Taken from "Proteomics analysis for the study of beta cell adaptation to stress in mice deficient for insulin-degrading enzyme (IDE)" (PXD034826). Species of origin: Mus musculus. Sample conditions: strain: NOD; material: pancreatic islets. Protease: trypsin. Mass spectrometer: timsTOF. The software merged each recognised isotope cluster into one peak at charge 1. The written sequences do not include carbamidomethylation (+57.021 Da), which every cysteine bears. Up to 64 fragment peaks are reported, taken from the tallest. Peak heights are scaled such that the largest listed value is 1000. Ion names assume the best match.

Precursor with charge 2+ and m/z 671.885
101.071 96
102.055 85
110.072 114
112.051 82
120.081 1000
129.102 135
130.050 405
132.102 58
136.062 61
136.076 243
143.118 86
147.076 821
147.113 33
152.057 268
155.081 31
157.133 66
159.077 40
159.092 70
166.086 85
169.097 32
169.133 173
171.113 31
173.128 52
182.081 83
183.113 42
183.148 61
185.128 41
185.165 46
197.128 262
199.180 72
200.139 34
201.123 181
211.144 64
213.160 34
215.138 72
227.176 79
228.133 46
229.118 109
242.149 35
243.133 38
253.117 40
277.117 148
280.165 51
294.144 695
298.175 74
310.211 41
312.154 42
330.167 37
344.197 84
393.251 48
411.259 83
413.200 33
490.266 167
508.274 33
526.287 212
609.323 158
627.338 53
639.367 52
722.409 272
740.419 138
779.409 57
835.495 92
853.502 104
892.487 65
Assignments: 120.081 [immonium F] | 147.076 [y1] | 294.144 [y2] | 130.050 [y1-NH3] | 722.409 [b7-H2O] | 197.128 [int PV] | 526.287 [int PVTLD] | 201.123 [int VT] | 169.133 [int PV-CO] | 490.266 [y4] | 277.117 [y2-NH3] | 740.419 [b7] | 229.118 [int LD] | 853.502 [b8] | 101.071 [immonium Q] | 835.495 [b8-H2O] | 344.197 [int PVF] | 411.259 [b4] | 298.175 [int PVT] | 215.138 [int TL] | 211.144 [b2] | 183.148 [a2] | 627.338 [int PVTLDT] | 173.128 [int VT-CO] | 639.367 [b6] | 280.165 [int PVT-H2O] | 393.251 [b4-H2O] | 183.113 [int VT-H2O] | 312.154 [int TLD-H2O] | 310.211 [b3] | 330.167 [int TLD]
Peptide call: IPVTLDTIPVFQ
P(correct): 0.95
PTMs: none; Molecular formula: C64H103N13O18; Intensity explained: 70%; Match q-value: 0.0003; Source protein: Neutral alpha-glucosidase C (Ganc, Q8BVW0); Neutral mass: 1341.755 Da; Peptide ends: one end was not made by the enzyme; Order taken from the database: I1-P2, L5-D6, P9-V10